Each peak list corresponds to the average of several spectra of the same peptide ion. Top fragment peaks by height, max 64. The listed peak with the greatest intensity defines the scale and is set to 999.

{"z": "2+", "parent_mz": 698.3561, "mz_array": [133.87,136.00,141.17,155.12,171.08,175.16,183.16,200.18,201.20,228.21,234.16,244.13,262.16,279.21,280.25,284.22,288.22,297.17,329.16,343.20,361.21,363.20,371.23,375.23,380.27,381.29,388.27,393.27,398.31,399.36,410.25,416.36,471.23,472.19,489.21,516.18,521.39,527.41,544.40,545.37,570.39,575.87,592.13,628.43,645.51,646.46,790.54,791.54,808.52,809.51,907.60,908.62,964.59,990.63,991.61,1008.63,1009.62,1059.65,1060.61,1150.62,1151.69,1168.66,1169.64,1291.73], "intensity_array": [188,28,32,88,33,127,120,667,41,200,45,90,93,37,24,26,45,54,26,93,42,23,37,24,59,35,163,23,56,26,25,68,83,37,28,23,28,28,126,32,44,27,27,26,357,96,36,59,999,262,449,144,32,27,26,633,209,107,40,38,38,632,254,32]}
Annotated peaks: y(1) +R 175.16, y(2) +I 288.22, y(3) +Q 416.36, y(4) +Q 544.40, y(5) +T 645.51, y(6) +Y 808.52, y(7) +V 907.60, y(8) +T 1008.63, y(9) +C[Carbamidomethyl] 1168.66, b(2) +NL 228.21, b(3) +C[Carbamidomethyl] 388.27, b(4) +T 489.21, y(3)-H2O 398.31, y(4)-NH3 527.41, y(5)-NH3 628.43, y(6)-H2O 790.54, y(6)-NH3 791.54, y(8)-H2O 990.63, y(9)-H2O 1150.62, y(9)-NH3 1151.69, b(3)-NH3 371.23, b(4)-H2O 471.23, b(5)-H2O 570.39, a(2) 200.18, y(4) M+1 545.37, y(5) M+1 646.46, y(6) M+1 809.51, y(7) M+1 908.62, y(8) M+1 1009.62, y(9) M+1 1169.64
Best candidate: NLC[Carbamidomethyl]TVYTQQIR 99%
Mods: carbamidomethylation on C3
Monoisotopic mass: 1394.6976 Da
Intensity explained: 78%
Cleavages seen: 9 of 10
Order not fixed by the main ion series: N1-L2

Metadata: The sample was taken from Zea mays. Fragmentation was done with HCD. Fragment masses are of low resolution, good to about 0.5 m/z.